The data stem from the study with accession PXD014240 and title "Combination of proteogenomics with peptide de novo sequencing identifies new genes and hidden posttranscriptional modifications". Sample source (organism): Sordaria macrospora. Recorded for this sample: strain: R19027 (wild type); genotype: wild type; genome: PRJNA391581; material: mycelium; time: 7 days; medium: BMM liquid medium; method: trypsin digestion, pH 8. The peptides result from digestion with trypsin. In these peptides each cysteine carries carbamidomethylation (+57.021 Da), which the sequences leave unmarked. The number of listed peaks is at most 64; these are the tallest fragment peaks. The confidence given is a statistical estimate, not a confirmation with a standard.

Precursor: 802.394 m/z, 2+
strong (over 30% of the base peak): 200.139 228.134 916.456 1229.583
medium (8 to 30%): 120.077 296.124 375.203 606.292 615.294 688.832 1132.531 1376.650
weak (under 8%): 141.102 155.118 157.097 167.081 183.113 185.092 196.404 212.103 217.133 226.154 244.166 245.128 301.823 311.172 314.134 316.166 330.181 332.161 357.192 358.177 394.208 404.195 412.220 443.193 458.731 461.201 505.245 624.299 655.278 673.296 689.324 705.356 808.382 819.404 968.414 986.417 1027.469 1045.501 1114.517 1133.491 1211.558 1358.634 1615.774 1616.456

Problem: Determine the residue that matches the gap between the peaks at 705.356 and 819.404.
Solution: Measured gap 114.048 versus residue mass 114.043: a match to asparagine (N).

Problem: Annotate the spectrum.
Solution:
244.17 y2+
404.20 y3+
505.25 y4+
606.29 y5+
705.36 y6+
819.40 y7+
916.46 y8+
458.73 y8++
1045.50 y9+
1132.53 y10+
1229.58 y11+
615.29 y11++
1376.65 y12+
688.83 y12++
228.13 b2+
375.20 b3+
226.15 y2-H2O+
1114.52 y10-H2O+
1358.63 y12-H2O+
357.19 b3-H2O+
358.18 b3-NH3+
200.14 a2+
157.10 internal-PS-CO
167.08 internal-PS-H2O
185.09 internal-PS
212.10 internal-PN
217.13 internal-FP-CO
245.13 internal-FP
296.12 internal-PSE-H2O
311.17 internal-PNV
314.13 internal-PSE
332.16 internal-FPS
412.22 internal-PNVT
461.20 internal-FPSE
624.30 internal-PSEPNV
673.30 internal-PNVTTC

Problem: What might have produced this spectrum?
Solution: {"NIFPSEPNVTTCPK": 0.99}

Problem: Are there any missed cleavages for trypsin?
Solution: It has none.

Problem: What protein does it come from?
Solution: Uncharacterized protein (SMACR_01839, A0A8S9A0M4), residues 306 to 319.

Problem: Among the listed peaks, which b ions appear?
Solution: b2 and b3.